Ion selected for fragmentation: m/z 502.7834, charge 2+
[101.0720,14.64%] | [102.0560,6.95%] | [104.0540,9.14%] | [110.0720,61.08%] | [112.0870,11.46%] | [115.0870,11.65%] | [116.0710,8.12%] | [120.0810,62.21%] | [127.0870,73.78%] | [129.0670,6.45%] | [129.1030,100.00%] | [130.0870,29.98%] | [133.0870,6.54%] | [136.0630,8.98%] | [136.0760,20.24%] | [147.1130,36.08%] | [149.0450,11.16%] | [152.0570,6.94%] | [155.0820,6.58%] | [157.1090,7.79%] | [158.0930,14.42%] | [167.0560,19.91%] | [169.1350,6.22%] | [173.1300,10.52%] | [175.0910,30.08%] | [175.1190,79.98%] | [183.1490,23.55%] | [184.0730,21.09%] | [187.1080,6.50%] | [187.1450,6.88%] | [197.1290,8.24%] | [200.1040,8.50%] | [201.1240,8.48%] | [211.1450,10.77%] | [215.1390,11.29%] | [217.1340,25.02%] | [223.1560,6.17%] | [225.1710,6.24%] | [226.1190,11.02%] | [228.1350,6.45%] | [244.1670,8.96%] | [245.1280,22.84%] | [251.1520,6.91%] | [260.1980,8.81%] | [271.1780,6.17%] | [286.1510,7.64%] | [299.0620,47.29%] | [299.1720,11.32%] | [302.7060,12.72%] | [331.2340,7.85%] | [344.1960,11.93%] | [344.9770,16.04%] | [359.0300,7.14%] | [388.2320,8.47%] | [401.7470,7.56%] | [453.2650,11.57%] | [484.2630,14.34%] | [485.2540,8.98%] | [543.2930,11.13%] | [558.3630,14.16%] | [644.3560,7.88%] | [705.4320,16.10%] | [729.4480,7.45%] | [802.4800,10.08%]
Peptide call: AMPFVQALK
Estimated probability: 0.99
Modified residues: none
Monoisotopic mass: 1003.5525 Da
Share of listed intensity explained: 34%
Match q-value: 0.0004
Protein match: Leucine--tRNA ligase, cytoplasmic (leu-6, P10857)
Order not fixed by the main ion series: A1-M2, V5-Q6
Assignments:
| m/z | ion |
|---|---|
| 129.10 | y1-H2O |
| 120.08 | imm F |
| 147.11 | y1 |
| 175.09 | a2 |
| 130.09 | y1-NH3 |
| 705.43 | y6 |
| 101.07 | imm Q |
| 558.36 | y5 |
| 344.20 | int PFV |
| 299.17 | int VQA |
| 543.29 | int PFVQA |
| 802.48 | y7 |
| 104.05 | imm M |
| 260.20 | y2 |
| 331.23 | y3 |
| 401.75 | y7²⁺ |

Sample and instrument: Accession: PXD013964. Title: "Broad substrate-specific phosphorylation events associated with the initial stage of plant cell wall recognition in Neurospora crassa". Sample species: Neurospora crassa. Recorded for this sample: strain: FGSC 2489; genotype: wild type; medium: Vogel's salts, pre-grown on 2% sucrose; treatment: glucomannodextrins; dose: 2 mM; time: 2 minute; extract: IMAC phosphopeptide enrichment. Digested with trypsin. The mass spectrometer used for acquisition was Q Exactive.